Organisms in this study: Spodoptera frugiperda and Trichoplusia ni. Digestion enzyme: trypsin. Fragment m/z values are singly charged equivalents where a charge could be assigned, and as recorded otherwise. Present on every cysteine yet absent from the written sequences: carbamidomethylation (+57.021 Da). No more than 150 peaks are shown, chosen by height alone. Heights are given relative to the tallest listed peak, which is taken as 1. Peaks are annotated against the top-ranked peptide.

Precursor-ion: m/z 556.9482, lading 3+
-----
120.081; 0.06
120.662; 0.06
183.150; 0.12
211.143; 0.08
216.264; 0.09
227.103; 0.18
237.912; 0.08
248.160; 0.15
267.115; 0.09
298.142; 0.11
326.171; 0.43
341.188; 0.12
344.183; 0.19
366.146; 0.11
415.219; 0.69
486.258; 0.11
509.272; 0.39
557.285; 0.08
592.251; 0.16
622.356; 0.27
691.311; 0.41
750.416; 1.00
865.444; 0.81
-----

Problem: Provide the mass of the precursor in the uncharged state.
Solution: Taking the proton mass 1.00728 off the m/z and then multiplying by 3 gives 1667.823 Da.

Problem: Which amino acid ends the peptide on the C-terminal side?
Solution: Lysine (K).

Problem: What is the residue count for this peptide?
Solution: The peptide is 15 residues long.

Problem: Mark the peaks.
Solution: 120.08 [imm. F] | 227.10 [PE internal] | 248.16 [y2] | 267.12 [a2] | 298.14 [APE internal] | 326.17 [PEV internal] | 366.15 [b3] | 509.27 [y4] | 622.36 [y5] | 691.31 [b6] | 750.42 [y7] | 865.44 [y8]

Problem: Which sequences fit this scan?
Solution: YMAPEVLDGAINFTK (very strong)

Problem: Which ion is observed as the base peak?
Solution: The signal at m/z 750.416 is annotated y7: the last 7 residues (GAINFTK), charge 1+.